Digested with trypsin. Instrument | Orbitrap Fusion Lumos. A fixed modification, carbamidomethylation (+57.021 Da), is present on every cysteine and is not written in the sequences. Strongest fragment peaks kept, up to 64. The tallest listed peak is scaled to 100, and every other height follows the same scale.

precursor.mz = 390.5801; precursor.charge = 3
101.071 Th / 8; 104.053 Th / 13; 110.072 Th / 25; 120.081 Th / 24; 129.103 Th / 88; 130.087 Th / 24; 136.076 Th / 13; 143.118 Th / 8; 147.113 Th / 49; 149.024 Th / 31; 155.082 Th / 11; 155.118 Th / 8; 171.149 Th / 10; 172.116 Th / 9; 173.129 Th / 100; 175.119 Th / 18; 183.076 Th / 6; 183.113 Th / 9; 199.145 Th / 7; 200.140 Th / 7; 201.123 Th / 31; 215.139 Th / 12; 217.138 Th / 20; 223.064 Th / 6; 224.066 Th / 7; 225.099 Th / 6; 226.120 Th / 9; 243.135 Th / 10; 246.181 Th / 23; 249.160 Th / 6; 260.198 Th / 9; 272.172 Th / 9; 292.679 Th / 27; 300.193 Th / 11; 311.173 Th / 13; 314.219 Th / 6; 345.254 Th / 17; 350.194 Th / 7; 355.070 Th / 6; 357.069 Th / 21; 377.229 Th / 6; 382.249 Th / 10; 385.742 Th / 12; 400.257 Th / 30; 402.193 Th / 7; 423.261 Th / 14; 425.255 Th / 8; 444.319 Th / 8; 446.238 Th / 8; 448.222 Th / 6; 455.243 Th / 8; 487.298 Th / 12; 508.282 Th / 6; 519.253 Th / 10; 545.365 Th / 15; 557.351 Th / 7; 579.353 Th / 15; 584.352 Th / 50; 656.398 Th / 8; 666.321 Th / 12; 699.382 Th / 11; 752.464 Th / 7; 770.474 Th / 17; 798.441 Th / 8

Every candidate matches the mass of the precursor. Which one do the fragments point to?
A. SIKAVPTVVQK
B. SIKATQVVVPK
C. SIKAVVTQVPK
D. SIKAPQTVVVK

Answer: D
Number of matched b and y ions: 5 for A, 5 for B, 5 for C and 11 for D.

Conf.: high, 99%
Peak labels: 101.071 = Q immonium, 129.103 = y1-H2O, 130.087 = y1-NH3, 147.113 = y1, 173.129 = y3(2+), 183.113 = b2-H2O, 201.123 = b2, 246.181 = y2, 249.160 = b5(2+), 300.193 = internal TVV, 345.254 = y3, 377.229 = y7-NH3(2+), 382.249 = b4-H2O, 385.742 = y7(2+), 400.257 = b4, 425.255 = internal KAPQ, 444.319 = y4, 545.365 = y5, 656.398 = y6-NH3, 752.464 = y7-H2O, 770.474 = y7